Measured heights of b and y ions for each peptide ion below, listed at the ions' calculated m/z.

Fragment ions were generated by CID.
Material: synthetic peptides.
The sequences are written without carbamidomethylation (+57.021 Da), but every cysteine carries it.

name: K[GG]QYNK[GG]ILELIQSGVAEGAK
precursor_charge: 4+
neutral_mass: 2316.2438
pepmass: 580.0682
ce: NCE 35
mzs: [238.13, 275.17, 287.66, 316.17, 359.69, 371.20, 404.21, 415.89, 423.72, 445.73, 453.59, 475.25, 480.26, 491.28, 502.27, 534.27, 536.80, 557.32, 558.81, 562.98, 574.32, 601.32, 615.01, 623.33, 631.34, 638.69, 648.31, 649.69, 657.87, 679.88, 681.70, 692.38, 700.71, 714.41, 718.37, 724.39, 736.42, 800.45, 835.48, 843.96, 846.43, 872.47, 922.01]
intensities: [10, 40, 20, 20, 90, 30, 70, 30, 230, 70, 30, 280, 30, 320, 320, 410, 50, 290, 150, 310, 80, 30, 190, 120, 260, 80, 130, 140, 50, 999, 70, 30, 40, 20, 390, 70, 490, 240, 10, 50, 120, 90, 50]
ann: ["y5 2+", "y3", "y6 2+", "y7 2+", "y8 2+", "b2", "y4", "b8 3+", "y9 2+", "b5 2+", "b9 3+", "y5", "y10 2+", "b10 3+", "b6 2+", "b3", "y11 2+", "y15 3+", "b7 2+", "b12 3+", "y6", "y12 2+", "b14 3+", "b8 2+", "y7", "b15 3+", "b4", "y17 3+", "y13 2+", "b9 2+", "b16 3+", "y18 3+", "b17 3+", "y14 2+", "y8", "b18 3+", "b10 2+", "b11 2+", "y15 2+", "b12 2+", "y9", "b13 2+", "b14 2+"]

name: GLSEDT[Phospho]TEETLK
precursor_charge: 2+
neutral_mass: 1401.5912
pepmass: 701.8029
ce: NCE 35
mzs: [258.14, 260.20, 360.69, 361.24, 387.19, 451.20, 490.29, 502.21, 508.71, 573.23, 616.75, 619.33, 673.29, 683.23, 784.28, 901.39, 913.32, 1016.42, 1042.36, 1143.41, 1145.46, 1232.49, 1256.49]
intensities: [60, 50, 20, 260, 60, 20, 310, 100, 30, 110, 999, 160, 100, 929, 30, 220, 40, 350, 80, 40, 80, 170, 60]
ann: ["b3", "y2", "y6 2+", "y3", "b4", "y7 2+", "y4", "b5", "y8 2+", "y9 2+", "y10 2+", "y5", "y11 2+", "b6", "b7", "y7", "b8", "y8", "b9", "b10", "y9", "y10", "b11"]

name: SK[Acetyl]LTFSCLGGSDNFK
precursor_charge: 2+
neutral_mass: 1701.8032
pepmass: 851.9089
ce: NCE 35
mzs: [258.14, 294.18, 371.23, 408.22, 419.21, 472.28, 523.25, 542.74, 590.79, 610.28, 616.27, 619.34, 648.30, 666.80, 667.30, 705.32, 706.38, 723.34, 724.33, 778.86, 808.39, 837.41, 866.41, 979.49, 997.44, 1036.51, 1084.47, 1093.53, 1180.57, 1231.54, 1295.59, 1332.59, 1409.64, 1445.67, 1556.70]
intensities: [120, 40, 280, 90, 10, 140, 130, 20, 40, 130, 20, 100, 30, 20, 370, 40, 100, 120, 809, 60, 60, 300, 40, 190, 400, 110, 999, 70, 60, 559, 90, 789, 80, 460, 110]
ann: ["b2", "y2", "b3", "y3", "y8 2+", "b4", "y4", "y10 2+", "b11 2+", "y5", "y11 2+", "b5", "b12 2+", "y12 2+", "y6", "b13 2+", "b6", "y13 2+", "y7", "b14 2+", "y14 2+", "y8", "b7", "b8", "y9", "b9", "y10", "b10", "b11", "y11", "b12", "y12", "b13", "y13", "b14"]

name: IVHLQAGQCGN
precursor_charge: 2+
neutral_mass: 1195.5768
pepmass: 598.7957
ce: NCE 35
mzs: [190.08, 213.16, 331.70, 350.22, 463.30, 478.17, 492.72, 504.26, 532.77, 535.19, 542.25, 591.36, 606.23, 662.40, 719.42, 734.29, 847.48, 984.43, 1007.51, 1064.53]
intensities: [90, 30, 110, 699, 130, 110, 30, 230, 619, 280, 100, 609, 140, 440, 140, 90, 999, 70, 360, 270]
ann: ["y2", "b2", "b6 2+", "b3", "b4", "y4", "y9 2+", "b9 2+", "b10 2+", "y5", "y10 2+", "b5", "y6", "b6", "b7", "y7", "b8", "y9", "b9", "b10"]

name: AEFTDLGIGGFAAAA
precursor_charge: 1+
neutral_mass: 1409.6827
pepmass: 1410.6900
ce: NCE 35
mzs: [564.23, 677.36, 734.34, 847.47, 904.44, 961.46, 962.49, 1063.54, 1108.53, 1179.57, 1210.61, 1250.61, 1321.64]
intensities: [20, 40, 140, 230, 70, 80, 30, 40, 290, 390, 40, 719, 999]
ann: ["b5", "y8", "b7", "y10", "b9", "b10", "y11", "y12", "b11", "b12", "y13", "b13", "b14"]

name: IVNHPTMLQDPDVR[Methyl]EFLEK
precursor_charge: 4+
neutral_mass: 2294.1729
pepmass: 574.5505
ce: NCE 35
mzs: [213.16, 382.88, 397.20, 453.75, 464.26, 467.77, 501.60, 517.78, 525.28, 536.31, 544.28, 545.28, 561.31, 611.31, 631.32, 657.00, 662.36, 681.33, 695.35, 728.04, 730.86, 751.90, 793.40, 817.42, 906.49, 916.47, 1034.55, 1149.57]
intensities: [40, 20, 20, 60, 50, 569, 50, 60, 40, 20, 20, 20, 10, 90, 140, 20, 20, 70, 999, 240, 10, 80, 60, 40, 40, 20, 20, 20]
ann: ["b2", "y9 3+", "b7 2+", "b8 2+", "b4", "y7 2+", "y12 3+", "b9 2+", "y8 2+", "y4", "b14 3+", "y13 3+", "b5", "y15 3+", "y10 2+", "y16 3+", "b6", "b12 2+", "y11 2+", "y18 3+", "b13 2+", "y12 2+", "b7", "y13 2+", "b8", "y15 2+", "b9", "b10"]

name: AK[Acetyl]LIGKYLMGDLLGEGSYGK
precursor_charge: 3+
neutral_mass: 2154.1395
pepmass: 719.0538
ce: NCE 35
mzs: [242.15, 355.23, 367.20, 405.70, 454.23, 462.25, 465.29, 468.32, 511.25, 530.81, 548.27, 559.33, 613.79, 616.84, 640.29, 653.43, 670.33, 673.38, 697.32, 729.92, 758.43, 810.40, 815.91, 816.50, 822.96, 844.42, 851.47, 894.98, 900.96, 923.48, 929.58, 957.51, 976.51, 1005.02, 1038.51, 1060.62, 1095.53, 1117.64, 1226.57, 1232.67, 1345.75]
intensities: [30, 80, 70, 10, 90, 30, 20, 70, 180, 40, 20, 20, 40, 340, 180, 40, 20, 330, 999, 150, 140, 340, 10, 40, 240, 70, 130, 100, 110, 50, 90, 160, 100, 60, 30, 40, 60, 10, 20, 50, 20]
ann: ["b2", "b3", "y3", "y8 2+", "y4", "y9 2+", "b8 2+", "b4", "y5", "b9 2+", "y11 2+", "b10 2+", "y12 2+", "b11 2+", "y6", "b6", "y13 2+", "b12 2+", "y7", "b13 2+", "b14 2+", "y8", "y15 2+", "b7", "b15 2+", "y16 2+", "b16 2+", "b17 2+", "y17 2+", "y9", "b8", "y18 2+", "b18 2+", "b19 2+", "y10", "b9", "y11", "b10", "y12", "b11", "b12"]